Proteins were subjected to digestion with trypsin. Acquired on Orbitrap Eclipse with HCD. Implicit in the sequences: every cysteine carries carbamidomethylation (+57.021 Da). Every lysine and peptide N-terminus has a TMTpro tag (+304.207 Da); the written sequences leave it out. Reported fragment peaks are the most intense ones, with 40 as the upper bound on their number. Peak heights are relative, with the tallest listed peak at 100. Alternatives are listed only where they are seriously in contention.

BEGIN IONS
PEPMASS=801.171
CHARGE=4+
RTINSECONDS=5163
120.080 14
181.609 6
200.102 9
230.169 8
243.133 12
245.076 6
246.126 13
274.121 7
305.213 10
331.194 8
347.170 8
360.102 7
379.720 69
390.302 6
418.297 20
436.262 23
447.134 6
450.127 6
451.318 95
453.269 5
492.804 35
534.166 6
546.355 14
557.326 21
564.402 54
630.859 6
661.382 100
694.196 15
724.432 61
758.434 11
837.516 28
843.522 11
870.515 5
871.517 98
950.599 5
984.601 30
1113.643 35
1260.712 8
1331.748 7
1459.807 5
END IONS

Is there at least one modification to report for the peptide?
No, there is none to report.

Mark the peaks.
661.382  b3
871.517  b5
451.318  y1
724.432  y3
564.402  y2
1113.643  b7
984.601  b6
837.516  y4
418.297  b1
546.355  b2
120.080  imm F
246.126  int LC-CO
243.133  int IE
843.522  a5
758.434  b4
305.213  tag ion
200.102  int AQ
1260.712  b8
347.170  int FAQ
1331.748  b9
274.121  int LC
360.102  int DED
390.302  a1
245.076  int DE
450.127  int CSSD
447.134  int SDED
453.269  int PLIE
950.599  y5
1459.807  b10

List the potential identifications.
IQDPLIEFAQVCSSDEDILCLK 0.99

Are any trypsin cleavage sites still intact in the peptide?
No site was missed.

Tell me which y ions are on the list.
y1, y2, y3, y4 and y5.

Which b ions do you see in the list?
b1, b2, b3, b4, b5, b6, b7, b8, b9 and b10.

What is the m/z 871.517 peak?
That peak, m/z 871.517, is b5: the first 5 residues (IQDPL), charge 1+.